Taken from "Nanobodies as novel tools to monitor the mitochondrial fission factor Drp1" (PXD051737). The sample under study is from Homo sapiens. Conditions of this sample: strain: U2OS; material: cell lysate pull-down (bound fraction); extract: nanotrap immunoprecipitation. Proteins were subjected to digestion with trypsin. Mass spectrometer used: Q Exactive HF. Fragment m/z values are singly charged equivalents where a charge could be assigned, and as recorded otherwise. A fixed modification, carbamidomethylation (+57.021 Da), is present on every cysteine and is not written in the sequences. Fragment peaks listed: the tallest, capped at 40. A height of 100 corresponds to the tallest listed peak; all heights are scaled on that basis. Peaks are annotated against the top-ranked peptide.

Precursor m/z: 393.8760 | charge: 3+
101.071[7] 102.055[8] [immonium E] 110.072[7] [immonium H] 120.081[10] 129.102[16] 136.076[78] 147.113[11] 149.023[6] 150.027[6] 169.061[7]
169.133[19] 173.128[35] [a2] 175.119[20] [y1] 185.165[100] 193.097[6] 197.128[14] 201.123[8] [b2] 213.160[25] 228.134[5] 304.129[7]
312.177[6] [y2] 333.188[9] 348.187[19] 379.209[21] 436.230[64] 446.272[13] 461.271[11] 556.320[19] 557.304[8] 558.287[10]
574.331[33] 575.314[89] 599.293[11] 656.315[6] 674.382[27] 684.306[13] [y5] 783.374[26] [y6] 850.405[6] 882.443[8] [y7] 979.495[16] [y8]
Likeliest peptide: SIPVVNEEHR
Probability: 90%
Other possibilities: none in contention
PTMs: none | Monoisotopic mass: 1178.6044 Da | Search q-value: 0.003 | Organism: Homo sapiens | Measured neutral mass: 1178.606 Da | Order not shown by the fragments: S1-I2, N6-E8